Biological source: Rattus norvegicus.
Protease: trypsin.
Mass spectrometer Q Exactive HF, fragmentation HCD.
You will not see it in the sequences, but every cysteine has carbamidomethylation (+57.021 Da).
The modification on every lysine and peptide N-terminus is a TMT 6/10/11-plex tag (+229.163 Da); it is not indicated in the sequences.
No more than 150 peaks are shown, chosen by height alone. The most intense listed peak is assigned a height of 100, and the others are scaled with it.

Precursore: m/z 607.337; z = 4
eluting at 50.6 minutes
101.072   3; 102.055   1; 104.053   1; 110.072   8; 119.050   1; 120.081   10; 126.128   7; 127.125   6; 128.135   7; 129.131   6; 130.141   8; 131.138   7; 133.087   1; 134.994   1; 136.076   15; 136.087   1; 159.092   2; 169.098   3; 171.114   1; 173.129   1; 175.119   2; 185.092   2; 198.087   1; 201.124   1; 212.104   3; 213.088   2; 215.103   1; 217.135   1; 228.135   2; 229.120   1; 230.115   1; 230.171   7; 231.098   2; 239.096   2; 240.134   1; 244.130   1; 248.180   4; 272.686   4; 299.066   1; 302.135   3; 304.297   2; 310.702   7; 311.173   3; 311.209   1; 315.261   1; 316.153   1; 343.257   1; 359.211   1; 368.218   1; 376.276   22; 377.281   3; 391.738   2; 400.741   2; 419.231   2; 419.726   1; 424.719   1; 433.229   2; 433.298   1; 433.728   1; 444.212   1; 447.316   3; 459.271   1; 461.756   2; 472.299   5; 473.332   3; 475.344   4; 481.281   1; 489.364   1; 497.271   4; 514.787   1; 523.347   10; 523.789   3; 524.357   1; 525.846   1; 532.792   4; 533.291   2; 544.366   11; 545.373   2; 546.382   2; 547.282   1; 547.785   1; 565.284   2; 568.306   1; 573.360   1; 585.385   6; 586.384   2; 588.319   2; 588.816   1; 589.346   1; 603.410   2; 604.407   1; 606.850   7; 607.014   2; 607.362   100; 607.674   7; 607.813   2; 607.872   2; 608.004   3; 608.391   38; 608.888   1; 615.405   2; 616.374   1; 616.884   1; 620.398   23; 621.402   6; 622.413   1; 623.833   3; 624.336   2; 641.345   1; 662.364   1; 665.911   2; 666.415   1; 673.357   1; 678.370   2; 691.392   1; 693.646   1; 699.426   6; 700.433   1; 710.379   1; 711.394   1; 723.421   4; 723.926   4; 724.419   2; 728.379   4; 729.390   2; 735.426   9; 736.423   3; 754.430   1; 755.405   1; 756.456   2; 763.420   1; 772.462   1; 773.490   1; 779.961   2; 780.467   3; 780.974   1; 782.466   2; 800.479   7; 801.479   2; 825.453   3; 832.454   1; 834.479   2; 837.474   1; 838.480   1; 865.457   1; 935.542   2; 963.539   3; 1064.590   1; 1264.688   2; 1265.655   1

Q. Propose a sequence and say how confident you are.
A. EIINTYTEAVQTVDPFK (0.99)

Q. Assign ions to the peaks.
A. Q immonium = 101.07 | E immonium = 102.06 | F immonium = 120.08 | reporter ion = 126.13 | reporter ion = 127.13 | reporter ion = 128.14 | reporter ion = 129.13 | reporter ion = 130.14 | reporter ion = 131.14 | Y immonium = 136.08 | int. AV = 171.11 | int. TV-CO = 173.13 | int. DP-CO = 185.09 | int. TV = 201.12 | int. QT-H2O = 212.10 | int. DP = 213.09 | int. VD = 215.10 | int. IN = 228.14 | int. QT = 230.12 | intact tag = 230.17 | int. TE = 231.10 | int. TEA = 302.14 | y3^2+ = 310.70 | int. TVD = 316.15 | b1 = 359.21 | y4^2+ = 368.22 | y1 = 376.28 | y1 iso1 = 377.28 | int. QTVD = 444.21 | y6-H2O^2+ = 459.27 | b2 = 472.30 | y2 = 523.35 | y7-NH3^2+ = 523.79 | b3 = 585.39 | b3 iso1 = 586.38 | y3 = 620.40 | y3 iso1 = 621.40 | y10-NH3^2+ = 673.36 | b4 = 699.43 | b4 iso1 = 700.43 | y4 = 735.43 | b5-H2O = 782.47 | b5 = 800.48 | b5 iso1 = 801.48 | y6 = 935.54 | b6 = 963.54 | b7 = 1064.59

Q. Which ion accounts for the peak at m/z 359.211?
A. The ion at m/z 359.211 is b1, corresponding to the first residue (E), charge 1+.